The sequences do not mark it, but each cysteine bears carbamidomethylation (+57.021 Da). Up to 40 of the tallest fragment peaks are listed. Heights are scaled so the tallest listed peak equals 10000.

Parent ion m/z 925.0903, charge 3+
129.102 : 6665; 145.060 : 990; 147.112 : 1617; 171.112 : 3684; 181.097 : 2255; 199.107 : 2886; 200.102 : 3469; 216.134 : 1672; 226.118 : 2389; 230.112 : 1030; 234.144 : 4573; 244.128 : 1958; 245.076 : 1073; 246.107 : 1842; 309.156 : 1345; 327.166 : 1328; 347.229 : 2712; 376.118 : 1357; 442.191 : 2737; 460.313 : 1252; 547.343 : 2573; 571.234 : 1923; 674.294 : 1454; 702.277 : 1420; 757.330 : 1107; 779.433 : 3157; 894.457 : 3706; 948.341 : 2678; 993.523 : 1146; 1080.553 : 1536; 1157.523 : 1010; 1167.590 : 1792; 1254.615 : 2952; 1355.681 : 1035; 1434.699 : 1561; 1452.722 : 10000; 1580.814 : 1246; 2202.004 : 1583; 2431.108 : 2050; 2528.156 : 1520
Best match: SGTPTQDEMMDKPTSSSVDTMSLLSK
Posterior probability: 0.99
Modified residues: none
Chemical formula: C112H189N29O46S3
Monoisotopic mass: 2772.2504 Da
Precursor error: -0.5 ppm
Cleavages seen: 18 of 25
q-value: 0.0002
Residues whose order the peaks leave open: S1-G2, T5-Q6, D7-D11, T20-M21
Explained peaks: y1-H2O+ at 129.10, b2+ at 145.06, y1+ at 147.11, int. TP-CO at 171.11, int. TP-H2O at 181.10, int. TP at 199.11, y2-H2O+ at 216.13, int. TQ at 230.11, y2+ at 234.14, int. DK at 244.13, int. DE at 245.08, b3+ at 246.11, int. PTQ-H2O at 309.16, int. PTQ at 327.17, y3+ at 347.23, int. DEM at 376.12, int. PTQD at 442.19, y4+ at 460.31, y5+ at 547.34, int. PTQDE at 571.23, int. PTQDEM at 702.28, y7+ at 779.43, y8+ at 894.46, y9+ at 993.52, y10+ at 1080.55, y11+ at 1167.59, y12+ at 1254.62, y13+ at 1355.68, y14-H2O+ at 1434.70, y14+ at 1452.72, y15+ at 1580.81, y20+ at 2202.00, y22+ at 2431.11, y23+ at 2528.16

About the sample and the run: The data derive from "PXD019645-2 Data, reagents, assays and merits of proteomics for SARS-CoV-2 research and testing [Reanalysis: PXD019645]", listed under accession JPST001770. Protein digestion was performed with trypsin. Tandem mass spectra were obtained on Orbitrap Fusion Lumos.